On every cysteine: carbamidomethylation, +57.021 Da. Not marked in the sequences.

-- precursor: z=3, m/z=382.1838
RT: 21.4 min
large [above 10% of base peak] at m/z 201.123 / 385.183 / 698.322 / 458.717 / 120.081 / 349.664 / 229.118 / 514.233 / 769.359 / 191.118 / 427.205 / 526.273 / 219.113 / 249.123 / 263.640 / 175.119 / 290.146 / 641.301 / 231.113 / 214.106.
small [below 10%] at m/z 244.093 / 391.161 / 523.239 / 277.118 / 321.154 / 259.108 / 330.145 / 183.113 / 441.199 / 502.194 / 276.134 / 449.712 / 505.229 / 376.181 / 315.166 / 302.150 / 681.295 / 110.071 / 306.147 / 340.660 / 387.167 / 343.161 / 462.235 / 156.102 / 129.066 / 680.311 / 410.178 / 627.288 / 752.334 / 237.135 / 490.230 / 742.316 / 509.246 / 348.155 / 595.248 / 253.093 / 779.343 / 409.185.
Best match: VEFAGDVHDR (prob. 0.99)
Formula: C49H73N15O17
Explained intensity: 95%
Precursor neutral mass: 1143.530 Da
Ions assigned: 110.071 immonium H, 120.081 immonium F, 129.066 AG internal, 175.119 y1, 191.118 FA-CO internal, 201.123 a2, 214.106 y3++, 219.113 FA internal, 229.118 b2, 237.135 VH internal, 244.093 AGD internal, 249.123 EF-CO internal, 253.093 HD internal, 259.108 EF-H2O internal, 263.640 y4++, 276.134 FAG internal, 277.118 EF internal, 290.146 y2, 306.147 y8+++, 321.154 y5++, 330.145 EFA-H2O internal, 340.660 y6-H2O++, 343.161 AGDV internal, 348.155 EFA internal, 349.664 y6++, 385.183 y7++, 391.161 FAGD internal, 409.185 GDVH internal, 410.178 y3-NH3, 427.205 y3, 449.712 y8-H2O++, 458.717 y8++, 509.246 y4-NH3, 514.233 y9-H2O++, 523.239 y9++, 526.273 y4, 641.301 y5, 680.311 y6-H2O, 681.295 y6-NH3, 698.322 y6, 752.334 y7-NH3, 769.359 y7

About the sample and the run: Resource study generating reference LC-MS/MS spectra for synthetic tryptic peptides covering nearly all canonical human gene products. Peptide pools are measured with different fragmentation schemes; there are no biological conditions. Recorded for this sample: run type: standard. The technique used to fragment the peptides was HCD. The sample consists of synthetic peptides.